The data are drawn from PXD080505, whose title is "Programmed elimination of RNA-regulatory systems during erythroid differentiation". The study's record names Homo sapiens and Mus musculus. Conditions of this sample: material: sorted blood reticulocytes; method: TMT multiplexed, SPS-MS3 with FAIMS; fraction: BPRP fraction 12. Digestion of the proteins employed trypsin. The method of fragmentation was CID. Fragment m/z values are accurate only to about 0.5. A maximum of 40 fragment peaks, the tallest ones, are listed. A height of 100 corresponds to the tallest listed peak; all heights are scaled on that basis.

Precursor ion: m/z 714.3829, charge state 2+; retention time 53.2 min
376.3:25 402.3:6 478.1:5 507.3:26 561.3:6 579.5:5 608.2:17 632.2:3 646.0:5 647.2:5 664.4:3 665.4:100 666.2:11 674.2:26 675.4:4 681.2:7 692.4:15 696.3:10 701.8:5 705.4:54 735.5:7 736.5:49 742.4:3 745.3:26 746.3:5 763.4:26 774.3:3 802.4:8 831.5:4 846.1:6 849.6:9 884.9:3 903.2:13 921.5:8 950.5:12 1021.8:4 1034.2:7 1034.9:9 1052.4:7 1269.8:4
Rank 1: FGMAATLAGTMK[TMT6plex]
P(correct): 99%
Modifications: a TMT 6/10/11-plex tag on K12
Molecular formula: C60[13C]4H107N14[15N]O17S2
Theoretical neutral mass: 1426.7515 Da
Precursor error: -0.2 ppm
Intensity explained: 80%
Backbone bonds with an ion: 7 of 11
Protein: Very long-chain specific acyl-CoA dehydrogenase, mitochondrial (Acadvl, P50544)
Location: 343-354
Organism: Mus musculus
Measured neutral mass: 1426.751 Da
Residues whose order the peaks leave open: F1-A5
Peak annotations: 376.3 y1, 478.1 b5, 507.3 y2, 561.3 b6-H2O, 608.2 y3, 664.4 a7, 665.4 y4, 674.2 b7-H2O, 692.4 b7, 705.4 precursor-H2O(2+), 735.5 a8, 736.5 y5, 745.3 b8-H2O, 746.3 b8-H2O M+1, 763.4 b8, 802.4 b9-H2O, 831.5 y6-H2O, 849.6 y6, 921.5 b10, 950.5 y7, 1052.4 b11